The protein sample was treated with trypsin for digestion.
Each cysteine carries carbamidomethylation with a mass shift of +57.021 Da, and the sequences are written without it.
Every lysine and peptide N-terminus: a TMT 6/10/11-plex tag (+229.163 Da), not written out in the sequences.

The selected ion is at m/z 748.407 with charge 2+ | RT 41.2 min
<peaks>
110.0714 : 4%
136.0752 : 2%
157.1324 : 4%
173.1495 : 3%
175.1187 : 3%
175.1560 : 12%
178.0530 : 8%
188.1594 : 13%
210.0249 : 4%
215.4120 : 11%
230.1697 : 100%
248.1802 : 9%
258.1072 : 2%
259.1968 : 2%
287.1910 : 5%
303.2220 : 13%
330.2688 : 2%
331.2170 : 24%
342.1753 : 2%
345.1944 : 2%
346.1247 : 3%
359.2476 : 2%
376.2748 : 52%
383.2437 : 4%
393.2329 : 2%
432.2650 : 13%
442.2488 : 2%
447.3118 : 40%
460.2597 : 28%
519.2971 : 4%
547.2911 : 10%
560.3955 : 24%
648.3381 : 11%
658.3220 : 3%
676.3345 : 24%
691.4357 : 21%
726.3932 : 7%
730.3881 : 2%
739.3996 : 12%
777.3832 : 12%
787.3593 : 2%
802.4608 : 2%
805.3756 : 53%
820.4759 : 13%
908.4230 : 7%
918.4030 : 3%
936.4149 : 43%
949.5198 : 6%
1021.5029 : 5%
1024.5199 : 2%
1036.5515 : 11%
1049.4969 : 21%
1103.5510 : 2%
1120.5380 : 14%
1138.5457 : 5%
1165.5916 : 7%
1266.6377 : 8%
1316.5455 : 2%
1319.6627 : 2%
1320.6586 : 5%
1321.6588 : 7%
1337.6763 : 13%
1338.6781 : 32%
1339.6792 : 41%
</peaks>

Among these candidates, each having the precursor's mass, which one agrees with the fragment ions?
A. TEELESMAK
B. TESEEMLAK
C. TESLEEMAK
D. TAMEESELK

Candidate B: TESEEMLAK. Number of matched b and y ions: 8 for A, 16 for B, 10 for C and 4 for D.

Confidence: confident, 99%
Peaks accounted for: cleaved tag 230.17, a1 303.22, b1 331.22, internal ESE 346.12, y1-NH3 359.25, y1 376.27, a2 432.27, b2-H2O 442.25, y2 447.31, b2 460.26, a3 519.30, b3 547.29, y3 560.40, a4 648.34, b4-H2O 658.32, b4 676.33, y4 691.44, precursor-H2O²⁺ 739.40, a5 777.38, b5-H2O 787.36, y5-H2O 802.46, b5 805.38, y5 820.48, a6 908.42, b6-H2O 918.40, b6 936.41, y6 949.52, a7 1021.50, y7 1036.55, b7 1049.50, b8 1120.54, y8 1165.59